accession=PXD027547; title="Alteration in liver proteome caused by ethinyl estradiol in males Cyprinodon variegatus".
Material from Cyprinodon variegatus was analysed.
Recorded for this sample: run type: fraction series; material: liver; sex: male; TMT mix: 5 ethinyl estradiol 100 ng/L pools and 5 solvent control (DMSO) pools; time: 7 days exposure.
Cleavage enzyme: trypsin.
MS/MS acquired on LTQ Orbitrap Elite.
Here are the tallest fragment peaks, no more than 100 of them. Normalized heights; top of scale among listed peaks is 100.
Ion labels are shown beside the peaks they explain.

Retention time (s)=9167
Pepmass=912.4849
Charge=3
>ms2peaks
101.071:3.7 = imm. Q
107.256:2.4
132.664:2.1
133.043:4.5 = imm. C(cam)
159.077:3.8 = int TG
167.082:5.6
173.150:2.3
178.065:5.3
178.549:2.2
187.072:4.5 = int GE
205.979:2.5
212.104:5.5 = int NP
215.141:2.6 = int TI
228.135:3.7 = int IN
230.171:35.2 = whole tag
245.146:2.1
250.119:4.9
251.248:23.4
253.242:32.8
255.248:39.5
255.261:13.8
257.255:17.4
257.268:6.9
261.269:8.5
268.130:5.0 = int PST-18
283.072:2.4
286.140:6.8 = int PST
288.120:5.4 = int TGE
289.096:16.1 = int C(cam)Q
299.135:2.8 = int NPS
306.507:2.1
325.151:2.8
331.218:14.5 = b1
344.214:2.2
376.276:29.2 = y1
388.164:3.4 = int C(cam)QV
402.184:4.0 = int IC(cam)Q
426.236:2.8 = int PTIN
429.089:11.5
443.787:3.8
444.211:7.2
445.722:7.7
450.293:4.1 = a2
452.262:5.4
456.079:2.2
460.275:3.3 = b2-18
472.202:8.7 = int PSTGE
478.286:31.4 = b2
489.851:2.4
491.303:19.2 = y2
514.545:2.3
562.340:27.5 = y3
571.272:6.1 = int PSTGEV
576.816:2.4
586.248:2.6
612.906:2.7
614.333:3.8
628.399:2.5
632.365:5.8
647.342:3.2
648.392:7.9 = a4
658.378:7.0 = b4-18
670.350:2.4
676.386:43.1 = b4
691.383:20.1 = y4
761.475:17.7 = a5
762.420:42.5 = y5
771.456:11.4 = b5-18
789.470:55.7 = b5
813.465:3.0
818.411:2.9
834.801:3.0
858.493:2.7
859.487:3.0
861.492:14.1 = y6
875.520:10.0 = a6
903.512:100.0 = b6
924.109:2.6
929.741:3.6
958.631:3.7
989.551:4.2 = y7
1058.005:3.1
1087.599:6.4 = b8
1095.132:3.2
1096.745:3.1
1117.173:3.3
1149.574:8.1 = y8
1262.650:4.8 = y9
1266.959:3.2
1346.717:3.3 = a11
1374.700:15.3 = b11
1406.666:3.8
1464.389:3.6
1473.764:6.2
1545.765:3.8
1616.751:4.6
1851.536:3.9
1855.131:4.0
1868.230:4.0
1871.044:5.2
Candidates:
- (tmt)-TFPTINPSTGEVIC(cam)QVAEADK(tmt) | near certain
Error: +2.8 ppm; Intensity explained: 66%; Bonds covered: 16 of 20; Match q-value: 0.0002; Taxon: Cyprinodon variegatus; Precursor neutral mass: 2734.433 Da